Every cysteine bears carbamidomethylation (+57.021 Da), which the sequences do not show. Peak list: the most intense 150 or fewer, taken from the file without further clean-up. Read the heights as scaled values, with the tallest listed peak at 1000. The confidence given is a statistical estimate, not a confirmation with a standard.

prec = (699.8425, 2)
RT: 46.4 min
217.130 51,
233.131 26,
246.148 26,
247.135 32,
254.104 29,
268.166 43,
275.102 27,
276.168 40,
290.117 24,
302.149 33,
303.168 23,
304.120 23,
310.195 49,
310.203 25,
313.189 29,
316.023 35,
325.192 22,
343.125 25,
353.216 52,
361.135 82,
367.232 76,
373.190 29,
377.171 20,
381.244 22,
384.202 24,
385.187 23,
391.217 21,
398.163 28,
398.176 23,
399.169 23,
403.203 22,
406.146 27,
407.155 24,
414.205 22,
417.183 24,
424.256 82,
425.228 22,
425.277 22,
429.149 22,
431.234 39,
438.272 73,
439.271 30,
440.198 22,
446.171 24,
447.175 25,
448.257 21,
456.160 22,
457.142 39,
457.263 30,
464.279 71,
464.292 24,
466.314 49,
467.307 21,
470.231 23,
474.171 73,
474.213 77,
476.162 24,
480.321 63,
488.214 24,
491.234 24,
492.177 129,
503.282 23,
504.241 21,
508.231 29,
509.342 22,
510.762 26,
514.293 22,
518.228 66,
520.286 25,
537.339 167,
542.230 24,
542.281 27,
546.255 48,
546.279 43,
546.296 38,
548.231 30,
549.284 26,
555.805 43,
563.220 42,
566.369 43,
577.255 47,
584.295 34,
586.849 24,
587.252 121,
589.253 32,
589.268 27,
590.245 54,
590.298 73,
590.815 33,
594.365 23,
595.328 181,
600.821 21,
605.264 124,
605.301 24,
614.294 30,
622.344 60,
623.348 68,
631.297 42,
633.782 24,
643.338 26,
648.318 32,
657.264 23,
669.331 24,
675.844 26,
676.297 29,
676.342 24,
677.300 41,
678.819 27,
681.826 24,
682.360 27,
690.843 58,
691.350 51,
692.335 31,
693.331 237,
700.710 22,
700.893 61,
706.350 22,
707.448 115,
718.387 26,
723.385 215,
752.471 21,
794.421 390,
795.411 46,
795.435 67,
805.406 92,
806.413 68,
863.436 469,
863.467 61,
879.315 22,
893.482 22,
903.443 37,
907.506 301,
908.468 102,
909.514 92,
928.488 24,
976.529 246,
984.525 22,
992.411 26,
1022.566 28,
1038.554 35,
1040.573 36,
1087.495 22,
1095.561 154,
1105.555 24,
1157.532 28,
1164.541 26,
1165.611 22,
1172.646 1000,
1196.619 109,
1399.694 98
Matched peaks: {"464.279": "y4", "595.328": "y5 +M", "723.385": "y6 +Q", "794.421": "y7 +A", "907.506": "y8 +L", "1038.554": "y9 +M", "1095.561": "y10 +G", "1196.619": "y11 +T", "361.135": "b4", "492.177": "b5 +M", "605.264": "b6 +L", "676.297": "b7 +A", "992.411": "b10 +QMG", "706.350": "y6-NH3", "590.298": "y11-NH3++", "343.125": "b4-H2O", "474.171": "b5-H2O", "587.252": "b6-H2O", "1087.495": "b11-H2O", "690.843": "parent-H2O++", "290.117": "int(TGM)", "313.189": "int(LAQ)", "373.190": "int(GMLA)", "403.203": "int(TGML)", "691.350": "parent-H2O++ iso1"}
First choice: SDTGMLAQMGIFK (0.99)
Mods: none | Theoretical neutral mass: 1397.6683 Da | Mass error: +1.5 ppm | Cleavages seen: 9 of 12 | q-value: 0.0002 | From protein: Cytochrome c oxidase subunit 1 (coxA, A0A0H3CDH9) | Position in protein: 68-80 | Organism: Caulobacter vibrioides | Measured neutral mass: 1397.670 Da | Residues the ladder does not order: S1-D2, I11-K13

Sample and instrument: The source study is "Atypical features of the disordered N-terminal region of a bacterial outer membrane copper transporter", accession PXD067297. Material from Caulobacter vibrioides NA1000 was analysed. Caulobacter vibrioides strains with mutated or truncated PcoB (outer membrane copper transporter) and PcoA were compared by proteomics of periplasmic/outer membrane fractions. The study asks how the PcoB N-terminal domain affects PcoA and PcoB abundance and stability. Sample conditions: strain: NA1000; medium: PYE. enzyme=trypsin. The instrument was timsTOF Pro.